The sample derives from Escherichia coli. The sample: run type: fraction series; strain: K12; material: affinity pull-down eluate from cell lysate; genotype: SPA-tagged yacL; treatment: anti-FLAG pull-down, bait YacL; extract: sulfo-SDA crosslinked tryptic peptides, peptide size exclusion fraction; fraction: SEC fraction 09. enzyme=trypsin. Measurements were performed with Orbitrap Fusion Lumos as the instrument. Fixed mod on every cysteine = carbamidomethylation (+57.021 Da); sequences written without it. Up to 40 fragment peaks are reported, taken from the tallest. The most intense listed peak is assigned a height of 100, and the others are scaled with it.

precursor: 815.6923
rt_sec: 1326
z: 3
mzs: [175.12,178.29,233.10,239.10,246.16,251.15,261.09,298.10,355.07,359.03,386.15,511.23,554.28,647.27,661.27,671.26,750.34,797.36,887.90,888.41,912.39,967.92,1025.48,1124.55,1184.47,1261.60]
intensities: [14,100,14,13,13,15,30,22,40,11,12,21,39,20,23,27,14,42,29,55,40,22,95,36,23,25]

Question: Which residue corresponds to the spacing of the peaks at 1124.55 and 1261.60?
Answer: A gap of 137.05 fits histidine (H), residue mass 137.06.

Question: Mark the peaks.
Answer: 175.12: y1, 233.10: a2, 246.16: y2, 251.15: internal LH, 261.09: b2, 298.10: internal HC, 386.15: internal CPQ, 511.23: b4, 554.28: y5, 661.27: b10²⁺, 671.26: b5, 750.34: internal PQCQHV, 797.36: y7, 887.90: y15²⁺, 888.41: y15²⁺ iso1, 912.39: y8, 967.92: y16²⁺, 1025.48: y9, 1124.55: y10, 1184.47: b9, 1261.60: y11

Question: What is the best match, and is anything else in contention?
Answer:
1. MELHCPQCQHVLDQDNGHAR - confident, 99%